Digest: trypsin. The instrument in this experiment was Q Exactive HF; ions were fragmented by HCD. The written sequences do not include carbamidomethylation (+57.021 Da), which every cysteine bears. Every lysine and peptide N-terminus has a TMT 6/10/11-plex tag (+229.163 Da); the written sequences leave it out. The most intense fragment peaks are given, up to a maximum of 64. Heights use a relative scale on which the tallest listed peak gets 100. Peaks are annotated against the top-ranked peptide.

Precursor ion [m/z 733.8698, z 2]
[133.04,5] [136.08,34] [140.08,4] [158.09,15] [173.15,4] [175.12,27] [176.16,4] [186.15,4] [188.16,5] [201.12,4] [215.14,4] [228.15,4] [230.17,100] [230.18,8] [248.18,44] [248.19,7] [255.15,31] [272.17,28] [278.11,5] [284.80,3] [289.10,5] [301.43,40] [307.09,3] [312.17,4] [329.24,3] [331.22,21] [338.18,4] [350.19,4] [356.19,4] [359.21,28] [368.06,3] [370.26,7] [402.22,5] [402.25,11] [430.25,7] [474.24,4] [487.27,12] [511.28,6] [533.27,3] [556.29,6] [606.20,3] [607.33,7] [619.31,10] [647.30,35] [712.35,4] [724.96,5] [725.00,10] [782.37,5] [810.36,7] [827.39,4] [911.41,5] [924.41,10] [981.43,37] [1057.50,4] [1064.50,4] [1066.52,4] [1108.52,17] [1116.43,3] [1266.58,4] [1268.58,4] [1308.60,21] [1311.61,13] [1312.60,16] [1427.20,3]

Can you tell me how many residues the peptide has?
Residues: 11.

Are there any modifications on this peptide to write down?
No, nothing to report.

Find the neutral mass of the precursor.
1465.725 Da; that is (m/z − 1.00728) times 2.

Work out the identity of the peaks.
230.17 [cleaved tag]; 981.43 [b7]; 647.30 [b4]; 136.08 [Imm-Y]; 255.15 [y2-17]; 359.21 [b1]; 272.17 [y2]; 175.12 [y1]; 331.22 [a1]; 1108.52 [y10]; 158.09 [y1-17]; 487.27 [b3]; 402.25 [a2]; 619.31 [a4]; 924.41 [b6]; 430.25 [b2]; 810.36 [b5]; 133.04 [Imm-C(cam)]; 782.37 [a5]; 289.10 [internal AGC]; 278.11 [internal YN]; 356.19 [y3-17]; 215.14 [internal IT]

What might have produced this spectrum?
  EAGCYNGITPR	0.99

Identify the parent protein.
Granule associated Rac and RHOG effector 1 (Garre1, Q8C5X1), residues 373 to 383.